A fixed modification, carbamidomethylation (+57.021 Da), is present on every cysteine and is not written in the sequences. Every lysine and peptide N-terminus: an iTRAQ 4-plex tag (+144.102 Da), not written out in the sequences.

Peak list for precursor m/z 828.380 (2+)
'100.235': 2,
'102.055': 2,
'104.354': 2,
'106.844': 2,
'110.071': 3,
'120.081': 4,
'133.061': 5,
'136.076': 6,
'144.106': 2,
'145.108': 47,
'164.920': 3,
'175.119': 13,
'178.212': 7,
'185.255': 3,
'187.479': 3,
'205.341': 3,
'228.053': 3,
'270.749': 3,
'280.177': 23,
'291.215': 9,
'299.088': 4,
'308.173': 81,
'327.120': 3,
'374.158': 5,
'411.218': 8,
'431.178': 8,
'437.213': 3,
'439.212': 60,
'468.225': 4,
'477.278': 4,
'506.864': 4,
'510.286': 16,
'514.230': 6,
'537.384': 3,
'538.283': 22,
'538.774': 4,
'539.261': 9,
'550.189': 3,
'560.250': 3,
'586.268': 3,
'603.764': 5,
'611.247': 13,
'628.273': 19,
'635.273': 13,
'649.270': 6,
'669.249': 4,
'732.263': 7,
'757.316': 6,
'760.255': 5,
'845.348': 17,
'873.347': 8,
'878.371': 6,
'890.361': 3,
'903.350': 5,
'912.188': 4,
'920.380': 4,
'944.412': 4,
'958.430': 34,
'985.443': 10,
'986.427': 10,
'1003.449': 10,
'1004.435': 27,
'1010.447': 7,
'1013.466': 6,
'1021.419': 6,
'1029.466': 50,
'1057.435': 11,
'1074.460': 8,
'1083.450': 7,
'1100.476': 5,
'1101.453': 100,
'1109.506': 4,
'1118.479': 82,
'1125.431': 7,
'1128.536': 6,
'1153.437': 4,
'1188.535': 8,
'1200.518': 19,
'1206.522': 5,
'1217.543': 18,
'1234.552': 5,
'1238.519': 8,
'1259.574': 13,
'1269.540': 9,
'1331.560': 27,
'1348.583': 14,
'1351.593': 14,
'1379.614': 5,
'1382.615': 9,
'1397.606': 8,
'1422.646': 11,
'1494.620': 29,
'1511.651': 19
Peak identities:
133.06,y1
757.32,y6
920.38,y7
1021.42,y8
1118.48,y9
1217.54,y10
1348.58,y11
308.17,b1
439.21,b2
538.28,b3
903.35,y7-NH3
1100.48,y9-H2O
1101.45,y9-NH3
1200.52,y10-NH3
1331.56,y11-NH3
280.18,a1
411.22,a2
510.29,a3
760.26,internal-PTYE[Cation:Na]SC
136.08,immonium Y
145.11,cleaved tag
Assignment: YMVPTYESCLLN with a sodium ion in place of a proton (+21.982 Da); the site is not settled
Certainty: very likely
Protein match: Parkin coregulated gene protein homolog (Pacrg, Q9DAK2) | Protein's organism: Mus musculus | Precursor neutral mass: 1654.745 Da

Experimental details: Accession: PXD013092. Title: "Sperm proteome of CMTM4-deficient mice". Sample origin: Mus musculus. Conditions of this sample: material: sperm; itraq mix: Cmtm4 knockout and wild type. Digestion: trypsin. These spectra were measured on Q Exactive.